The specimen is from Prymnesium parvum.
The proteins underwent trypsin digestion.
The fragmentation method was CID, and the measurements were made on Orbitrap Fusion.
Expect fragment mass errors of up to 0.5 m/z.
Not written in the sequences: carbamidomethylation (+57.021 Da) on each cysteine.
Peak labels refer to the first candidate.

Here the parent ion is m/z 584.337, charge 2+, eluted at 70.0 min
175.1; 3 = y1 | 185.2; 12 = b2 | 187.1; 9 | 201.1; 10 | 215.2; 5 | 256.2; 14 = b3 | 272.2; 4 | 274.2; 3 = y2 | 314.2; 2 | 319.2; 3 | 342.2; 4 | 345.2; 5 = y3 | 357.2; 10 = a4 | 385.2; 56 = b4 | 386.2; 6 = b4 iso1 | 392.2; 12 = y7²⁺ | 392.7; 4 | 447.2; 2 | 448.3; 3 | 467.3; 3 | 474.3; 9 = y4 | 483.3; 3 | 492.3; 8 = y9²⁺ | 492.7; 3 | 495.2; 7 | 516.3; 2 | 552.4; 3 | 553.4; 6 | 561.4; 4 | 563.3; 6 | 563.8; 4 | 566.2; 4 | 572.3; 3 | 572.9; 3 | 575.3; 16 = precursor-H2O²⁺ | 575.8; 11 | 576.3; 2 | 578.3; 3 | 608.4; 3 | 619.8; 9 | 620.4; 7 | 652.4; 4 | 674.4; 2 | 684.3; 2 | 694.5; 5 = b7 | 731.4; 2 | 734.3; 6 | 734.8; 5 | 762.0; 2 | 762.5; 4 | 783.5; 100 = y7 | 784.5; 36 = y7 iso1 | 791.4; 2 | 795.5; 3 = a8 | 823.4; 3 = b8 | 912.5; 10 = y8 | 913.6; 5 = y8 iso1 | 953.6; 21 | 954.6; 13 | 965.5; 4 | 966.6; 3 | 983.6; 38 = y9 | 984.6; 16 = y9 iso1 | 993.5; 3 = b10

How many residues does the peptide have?
Peptide length = 11 residues.

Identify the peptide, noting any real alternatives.
AIAEPIVEAVR [0.99]

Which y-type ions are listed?
y1, y2, y3, y4, y7, y8 and y9.

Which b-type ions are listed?
b2, b3, b4, b7, b8 and b10.